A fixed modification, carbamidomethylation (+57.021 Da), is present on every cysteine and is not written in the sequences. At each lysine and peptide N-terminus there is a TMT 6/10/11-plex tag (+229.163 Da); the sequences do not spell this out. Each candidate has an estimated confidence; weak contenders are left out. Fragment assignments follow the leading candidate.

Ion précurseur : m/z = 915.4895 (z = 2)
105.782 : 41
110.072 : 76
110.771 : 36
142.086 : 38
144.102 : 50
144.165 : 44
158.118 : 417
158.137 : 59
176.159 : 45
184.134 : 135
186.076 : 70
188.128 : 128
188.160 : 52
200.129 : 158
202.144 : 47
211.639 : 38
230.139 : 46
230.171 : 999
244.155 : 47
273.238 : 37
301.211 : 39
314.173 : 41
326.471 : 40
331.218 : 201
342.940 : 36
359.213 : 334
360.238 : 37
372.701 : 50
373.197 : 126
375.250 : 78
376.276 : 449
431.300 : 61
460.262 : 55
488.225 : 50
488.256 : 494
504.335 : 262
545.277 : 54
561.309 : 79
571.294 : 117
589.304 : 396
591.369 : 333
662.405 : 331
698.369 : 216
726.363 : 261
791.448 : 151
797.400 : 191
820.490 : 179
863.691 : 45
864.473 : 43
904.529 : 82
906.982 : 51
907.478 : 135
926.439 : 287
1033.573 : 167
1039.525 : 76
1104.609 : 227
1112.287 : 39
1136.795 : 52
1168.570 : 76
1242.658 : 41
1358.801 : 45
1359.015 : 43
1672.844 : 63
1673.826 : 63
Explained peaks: imm H (110.072), cleaved tag (230.171), internal AEL (314.173), a1+ (331.218), b1+ (359.213), y1+ (376.276), a2+ (460.262), b2+ (488.256), y2+ (504.335), a3+ (561.309), b3-H2O+ (571.294), b3+ (589.304), y3+ (591.369), y4+ (662.405), a4+ (698.369), b4+ (726.363), y5+ (791.448), b5+ (797.400), y6+ (904.529), parent-NH3++ (906.982), b6+ (926.439), y7+ (1033.573), b7+ (1039.525), y8+ (1104.609), b8+ (1168.570)
Ranked matches:
1. EETHAELEASQK 99%
Chemical formula: C72[13C]8H130N18[15N]2O28
Calculated mass: 1828.9573 Da
Mass error: +3.9 ppm
Share of listed intensity explained: 68%
Cleavages seen: 11 of 11
Termini: one end was not made by the enzyme
Order not shown by the fragments: none

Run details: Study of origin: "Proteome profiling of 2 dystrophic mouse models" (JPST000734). Organism: Mus musculus. The sample: strain: C57BL/6 background; material: tibialis anterior muscle; health: mixed: healthy and Duchenne muscular dystrophy models; multiplexed genotypes: wild type, mdx, mdx52 (3 mice each); fraction: IEF fraction 41. Digestion enzyme: trypsin. Tandem mass spectra were obtained on Q Exactive by means of HCD fragmentation.